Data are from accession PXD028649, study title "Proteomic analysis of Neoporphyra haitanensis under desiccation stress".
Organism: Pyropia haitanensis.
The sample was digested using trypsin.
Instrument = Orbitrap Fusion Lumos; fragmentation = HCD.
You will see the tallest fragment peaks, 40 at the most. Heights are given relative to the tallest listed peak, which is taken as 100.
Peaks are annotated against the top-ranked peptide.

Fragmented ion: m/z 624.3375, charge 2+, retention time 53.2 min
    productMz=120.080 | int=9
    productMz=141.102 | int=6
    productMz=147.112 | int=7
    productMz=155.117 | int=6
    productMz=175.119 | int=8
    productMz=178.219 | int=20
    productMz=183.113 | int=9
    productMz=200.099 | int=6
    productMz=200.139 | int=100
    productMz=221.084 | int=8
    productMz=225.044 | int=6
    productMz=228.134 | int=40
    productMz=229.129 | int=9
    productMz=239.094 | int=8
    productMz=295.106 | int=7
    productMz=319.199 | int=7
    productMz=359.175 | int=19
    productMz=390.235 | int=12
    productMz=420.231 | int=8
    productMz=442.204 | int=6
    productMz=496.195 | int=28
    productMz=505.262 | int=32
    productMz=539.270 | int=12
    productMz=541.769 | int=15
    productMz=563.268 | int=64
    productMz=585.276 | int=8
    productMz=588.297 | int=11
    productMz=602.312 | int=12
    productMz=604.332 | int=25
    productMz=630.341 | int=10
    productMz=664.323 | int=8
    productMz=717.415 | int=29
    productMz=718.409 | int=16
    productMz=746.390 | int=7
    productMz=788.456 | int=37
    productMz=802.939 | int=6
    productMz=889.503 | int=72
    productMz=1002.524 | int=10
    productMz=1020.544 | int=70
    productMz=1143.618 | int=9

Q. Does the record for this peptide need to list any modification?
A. No modification to report.

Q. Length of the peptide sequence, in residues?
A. A total of 12 residues.

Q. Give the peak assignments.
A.
y1: 147.112
a2: 200.139
b2: 228.134
y3: 319.199
b3: 359.175
y4: 390.235
y5: 505.262
y6: 604.332
y7: 717.415
y8: 788.456
y9: 889.503
y10-18: 1002.524
y10: 1020.544

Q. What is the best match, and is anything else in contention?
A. {"NLMTALVDATAK": "99%"}

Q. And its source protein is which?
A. Uncharacterized protein (I4F81_005935, A0ACC3C0A8, Pyropia yezoensis), residues 326 to 337.

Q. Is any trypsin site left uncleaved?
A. No missed cleavages.